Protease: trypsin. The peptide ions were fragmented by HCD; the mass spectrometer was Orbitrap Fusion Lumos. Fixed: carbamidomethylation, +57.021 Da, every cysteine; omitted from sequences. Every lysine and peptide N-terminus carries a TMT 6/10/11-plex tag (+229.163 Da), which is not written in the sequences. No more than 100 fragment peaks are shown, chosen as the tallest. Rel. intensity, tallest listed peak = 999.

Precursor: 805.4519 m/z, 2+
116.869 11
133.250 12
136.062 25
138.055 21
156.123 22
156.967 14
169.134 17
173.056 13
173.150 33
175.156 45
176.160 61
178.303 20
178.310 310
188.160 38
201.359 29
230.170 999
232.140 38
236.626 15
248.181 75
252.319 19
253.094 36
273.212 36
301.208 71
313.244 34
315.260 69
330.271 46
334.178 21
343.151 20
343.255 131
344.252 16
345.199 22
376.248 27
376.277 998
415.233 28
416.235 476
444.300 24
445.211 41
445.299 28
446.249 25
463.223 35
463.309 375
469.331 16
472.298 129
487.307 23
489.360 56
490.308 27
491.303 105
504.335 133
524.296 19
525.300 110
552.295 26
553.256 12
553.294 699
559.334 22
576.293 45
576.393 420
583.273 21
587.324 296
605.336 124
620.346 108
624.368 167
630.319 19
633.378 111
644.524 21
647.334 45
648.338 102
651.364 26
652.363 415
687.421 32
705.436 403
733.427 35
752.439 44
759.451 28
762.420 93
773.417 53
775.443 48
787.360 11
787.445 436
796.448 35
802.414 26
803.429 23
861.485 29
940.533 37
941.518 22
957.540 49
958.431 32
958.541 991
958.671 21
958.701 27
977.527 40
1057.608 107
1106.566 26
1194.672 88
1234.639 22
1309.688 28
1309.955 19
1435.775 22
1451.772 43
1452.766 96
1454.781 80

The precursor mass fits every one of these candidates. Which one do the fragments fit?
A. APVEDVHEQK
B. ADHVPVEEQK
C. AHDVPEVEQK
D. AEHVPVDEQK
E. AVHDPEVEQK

B fits best. Matched b and y ions per candidate: 8 for A, 16 for B, 13 for C, 8 for D and 11 for E.

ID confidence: 99%
Identified fragments: tag ion at 230.170, int(DH) at 253.094, a1 at 273.212, b1 at 301.208, y1 at 376.277, b2 at 416.235, y2-NH3 at 487.307, y2 at 504.335, a3 at 525.300, b3 at 553.294, int(PVEEQ) at 583.273, a4 at 624.368, y3 at 633.378, b4 at 652.363, y4 at 762.420, prec-H2O++ at 796.448, y5 at 861.485, y6-H2O at 940.533, y6-NH3 at 941.518, y6 at 958.541, b7 at 977.527, y7 at 1057.608, b8 at 1106.566, y8 at 1194.672, b9 at 1234.639, y9 at 1309.688